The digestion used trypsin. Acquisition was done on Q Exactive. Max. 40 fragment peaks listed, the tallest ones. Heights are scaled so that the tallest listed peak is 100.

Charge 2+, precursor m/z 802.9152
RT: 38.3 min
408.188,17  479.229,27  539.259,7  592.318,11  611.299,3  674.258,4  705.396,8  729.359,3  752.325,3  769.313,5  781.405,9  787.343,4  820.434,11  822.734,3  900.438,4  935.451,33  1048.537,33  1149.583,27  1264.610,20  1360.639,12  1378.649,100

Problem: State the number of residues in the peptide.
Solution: Residue count: 14.

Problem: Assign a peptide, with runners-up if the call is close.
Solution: LINDTLDDLIATC[Carbamidomethyl]K
Estimated confidence: almost certain, 99%

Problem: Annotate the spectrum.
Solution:
408.19,y3
479.23,y4
592.32,y5
705.40,y6
820.43,y7
935.45,y8
1048.54,y9
1149.58,y10
1264.61,y11
1378.65,y12
900.44,b8
1360.64,y12-H2O

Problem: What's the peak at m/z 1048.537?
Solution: The peak at m/z 1048.537 is assigned to y9, which represents the last 9 residues (LDDLIATCK), charge 1+.

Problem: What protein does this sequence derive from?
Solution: Protein LUTEIN DEFICIENT 5, chloroplastic (CYP97A3, Q93VK5), residues 316 to 329; it is shared, with other genes numbering 1.